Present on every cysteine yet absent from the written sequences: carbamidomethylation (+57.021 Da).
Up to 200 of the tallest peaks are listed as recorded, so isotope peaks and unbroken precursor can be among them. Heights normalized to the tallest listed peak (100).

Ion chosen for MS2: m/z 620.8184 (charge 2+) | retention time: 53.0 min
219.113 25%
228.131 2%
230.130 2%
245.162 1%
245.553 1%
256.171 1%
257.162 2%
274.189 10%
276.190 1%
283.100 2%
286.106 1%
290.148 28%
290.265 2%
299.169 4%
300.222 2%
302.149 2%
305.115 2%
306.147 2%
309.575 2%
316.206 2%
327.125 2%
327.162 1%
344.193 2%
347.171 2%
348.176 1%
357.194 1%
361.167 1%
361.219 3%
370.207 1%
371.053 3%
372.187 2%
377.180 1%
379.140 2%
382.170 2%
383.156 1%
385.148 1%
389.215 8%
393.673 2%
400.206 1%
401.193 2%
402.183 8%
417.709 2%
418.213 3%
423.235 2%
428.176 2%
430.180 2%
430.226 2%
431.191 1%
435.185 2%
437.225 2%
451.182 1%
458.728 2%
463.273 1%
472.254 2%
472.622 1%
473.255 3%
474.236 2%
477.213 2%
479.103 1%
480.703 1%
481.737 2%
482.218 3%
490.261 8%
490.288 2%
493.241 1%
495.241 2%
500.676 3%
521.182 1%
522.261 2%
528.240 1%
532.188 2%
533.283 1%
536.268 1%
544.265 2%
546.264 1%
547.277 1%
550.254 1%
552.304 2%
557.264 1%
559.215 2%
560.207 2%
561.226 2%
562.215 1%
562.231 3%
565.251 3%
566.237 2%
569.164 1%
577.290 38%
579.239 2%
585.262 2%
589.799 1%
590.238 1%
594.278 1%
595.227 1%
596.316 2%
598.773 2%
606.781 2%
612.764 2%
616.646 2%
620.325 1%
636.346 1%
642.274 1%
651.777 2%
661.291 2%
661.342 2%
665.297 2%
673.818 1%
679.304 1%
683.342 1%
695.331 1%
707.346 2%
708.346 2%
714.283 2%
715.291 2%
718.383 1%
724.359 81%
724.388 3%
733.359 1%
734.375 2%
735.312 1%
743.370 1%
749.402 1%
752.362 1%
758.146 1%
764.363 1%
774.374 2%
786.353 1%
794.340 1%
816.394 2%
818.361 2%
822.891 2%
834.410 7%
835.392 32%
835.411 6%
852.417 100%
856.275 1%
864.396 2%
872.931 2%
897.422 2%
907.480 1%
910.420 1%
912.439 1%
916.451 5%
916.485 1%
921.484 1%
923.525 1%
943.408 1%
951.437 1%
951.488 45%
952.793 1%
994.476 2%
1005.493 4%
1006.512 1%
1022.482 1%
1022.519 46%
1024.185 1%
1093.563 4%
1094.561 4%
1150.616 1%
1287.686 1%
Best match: FAAVQFSTDVR
Assignment confidence: 99%
PTMs: none; Precursor error: -2.0 ppm; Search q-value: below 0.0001; Residues whose order the peaks leave open: V10-R11
Annotated peaks: 219.113 -> b2 | 228.131 -> int(VQ) | 257.162 -> y2-NH3 | 274.189 -> y2 | 290.148 -> b3 | 299.169 -> int(AVQ) | 361.219 -> a4 | 370.207 -> int(AAVQ) | 372.187 -> y3-NH3 | 389.215 -> b4 | 417.709 -> y7-H2O^2 | 451.182 -> int(FSTD) | 472.254 -> y4-H2O | 490.261 -> y4 | 547.277 -> y10^2 | 577.290 -> y5 | 707.346 -> y6-NH3 | 724.359 -> y6 | 733.359 -> b7-H2O | 834.410 -> b8-H2O | 835.392 -> b8-NH3 | 835.411 -> b8-H2O isotope | 852.417 -> b8 | 951.488 -> y8 | 1005.493 -> y9-NH3 | 1022.519 -> y9 | 1093.563 -> y10 | 1094.561 -> y10 isotope

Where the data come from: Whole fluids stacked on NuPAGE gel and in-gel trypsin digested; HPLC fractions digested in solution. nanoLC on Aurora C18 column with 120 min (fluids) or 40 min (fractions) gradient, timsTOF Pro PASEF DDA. The protease used was trypsin. Measured on timsTOF Pro.